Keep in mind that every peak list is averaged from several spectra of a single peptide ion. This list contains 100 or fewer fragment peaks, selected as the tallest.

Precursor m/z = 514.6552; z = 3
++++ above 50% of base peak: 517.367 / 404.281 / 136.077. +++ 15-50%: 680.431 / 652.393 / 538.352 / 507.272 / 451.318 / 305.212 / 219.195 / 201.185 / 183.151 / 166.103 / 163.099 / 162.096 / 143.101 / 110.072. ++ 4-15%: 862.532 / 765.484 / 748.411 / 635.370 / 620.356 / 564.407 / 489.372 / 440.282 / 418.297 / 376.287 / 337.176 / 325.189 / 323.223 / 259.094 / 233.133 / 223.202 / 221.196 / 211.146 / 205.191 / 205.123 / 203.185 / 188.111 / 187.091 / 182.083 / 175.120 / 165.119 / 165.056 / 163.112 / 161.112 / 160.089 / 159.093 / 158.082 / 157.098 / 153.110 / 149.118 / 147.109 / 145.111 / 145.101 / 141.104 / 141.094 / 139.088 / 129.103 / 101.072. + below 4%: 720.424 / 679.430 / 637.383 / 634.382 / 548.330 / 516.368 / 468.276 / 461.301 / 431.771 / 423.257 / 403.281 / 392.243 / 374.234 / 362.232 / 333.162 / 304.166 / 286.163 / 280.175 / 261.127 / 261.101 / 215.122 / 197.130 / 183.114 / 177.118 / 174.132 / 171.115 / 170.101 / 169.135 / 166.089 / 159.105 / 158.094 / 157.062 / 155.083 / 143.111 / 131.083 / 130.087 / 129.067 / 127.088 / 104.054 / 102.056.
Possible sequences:
- [iTRAQ8plex]-VLYPINSK[iTRAQ8plex] (very high)
Theoretical neutral mass: 1540.9438 Da | Intensity explained: 40% | Protein match: Glucans biosynthesis protein G (mdoG, P33136) | Species: Escherichia coli | Residues whose order the peaks leave open: none
Annotation: 136.08 [imm. Y]; 305.21 [intact tag]; 325.19 [internal-PIN]; 374.23 [y4-H2O²⁺]; 376.29 [a1]; 404.28 [b1]; 423.26 [y5-NH3²⁺]; 431.77 [y5²⁺]; 451.32 [y1]; 489.37 [a2]; 517.37 [b2]; 538.35 [y2]; 634.38 [y3-H2O]; 635.37 [y3-NH3]; 652.39 [y3]; 680.43 [b3]; 765.48 [y4]; 862.53 [y5]

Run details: The specimen is from Escherichia coli. Tandem mass spectra were obtained by HCD.